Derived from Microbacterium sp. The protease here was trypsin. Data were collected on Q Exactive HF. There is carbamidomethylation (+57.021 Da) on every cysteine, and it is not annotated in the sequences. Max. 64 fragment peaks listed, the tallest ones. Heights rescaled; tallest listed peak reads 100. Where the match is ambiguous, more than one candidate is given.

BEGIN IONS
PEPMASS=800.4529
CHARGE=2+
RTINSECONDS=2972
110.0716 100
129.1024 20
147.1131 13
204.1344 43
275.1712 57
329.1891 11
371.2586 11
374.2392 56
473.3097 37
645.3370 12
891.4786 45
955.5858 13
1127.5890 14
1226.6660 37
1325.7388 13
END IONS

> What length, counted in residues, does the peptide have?
Its length is 14 residues.

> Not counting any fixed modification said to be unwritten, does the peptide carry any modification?
No modification to report.

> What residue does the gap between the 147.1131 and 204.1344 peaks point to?
Peak-to-peak difference 57.0213; matches glycine (G), residue mass 57.0215.

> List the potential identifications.
YIRPDFVHVVVAGK (0.99)

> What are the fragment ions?
mz,ion
110.0716,imm. H
129.1024,y(1)-H2O
147.1131,y(1)
204.1344,y(2)
275.1712,y(3)
374.2392,y(4)
473.3097,y(5)
645.3370,b(5)
891.4786,b(7)
955.5858,y(9)
1127.5890,b(9)
1226.6660,b(10)
1325.7388,b(11)